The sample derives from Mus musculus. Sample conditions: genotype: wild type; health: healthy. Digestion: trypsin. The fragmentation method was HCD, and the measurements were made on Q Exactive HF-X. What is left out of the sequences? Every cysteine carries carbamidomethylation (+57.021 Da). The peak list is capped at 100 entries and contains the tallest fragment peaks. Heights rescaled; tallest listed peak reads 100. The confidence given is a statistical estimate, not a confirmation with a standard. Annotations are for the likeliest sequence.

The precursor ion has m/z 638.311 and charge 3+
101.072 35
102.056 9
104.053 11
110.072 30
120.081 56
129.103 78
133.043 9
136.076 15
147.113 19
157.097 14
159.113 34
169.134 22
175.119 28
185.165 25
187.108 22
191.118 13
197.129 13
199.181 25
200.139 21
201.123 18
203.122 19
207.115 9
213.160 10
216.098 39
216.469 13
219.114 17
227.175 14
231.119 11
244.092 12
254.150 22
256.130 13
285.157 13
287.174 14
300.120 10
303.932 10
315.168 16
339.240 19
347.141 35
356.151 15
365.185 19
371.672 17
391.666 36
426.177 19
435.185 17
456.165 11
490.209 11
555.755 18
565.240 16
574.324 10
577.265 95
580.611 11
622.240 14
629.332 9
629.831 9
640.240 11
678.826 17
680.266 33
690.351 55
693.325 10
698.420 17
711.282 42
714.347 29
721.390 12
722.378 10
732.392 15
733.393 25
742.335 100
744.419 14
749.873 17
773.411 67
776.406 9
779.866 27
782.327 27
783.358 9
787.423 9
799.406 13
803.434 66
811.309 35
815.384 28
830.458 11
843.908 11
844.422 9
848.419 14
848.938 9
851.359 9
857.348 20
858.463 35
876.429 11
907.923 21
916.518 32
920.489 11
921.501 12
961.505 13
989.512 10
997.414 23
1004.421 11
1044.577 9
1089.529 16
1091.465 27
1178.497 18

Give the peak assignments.
y1: 147.113
y3: 365.185
y5: 577.265
y6: 690.351
y7: 803.434
y8: 916.518
y9: 1044.577
b4: 456.165
b7: 711.282
b7(2+): 356.151
b8: 782.327
b8(2+): 391.666
b9(2+): 435.185
b10: 997.414
b11(2+): 555.755
y1-18: 129.103
y16-18(2+): 799.406
b6-18: 622.240
b7-18(2+): 347.141
b9-18: 851.359
b9-18(2+): 426.177
b10-18(2+): 490.209
ASP internal: 256.130
PDS internal: 300.120
imm. Q: 101.072
imm. M: 104.053
imm. H: 110.072
imm. C(cam): 133.043

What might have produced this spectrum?
HCASPSAASQLILPDSMK [confident, 99%]
Apparently also in the isolation window: GVNKEFTVNIMDTCER, 3+, precursor 638.30. Ions: b2 157.097, y1 175.119, y4 565.240, y5 680.266, y6 811.309, b9 989.512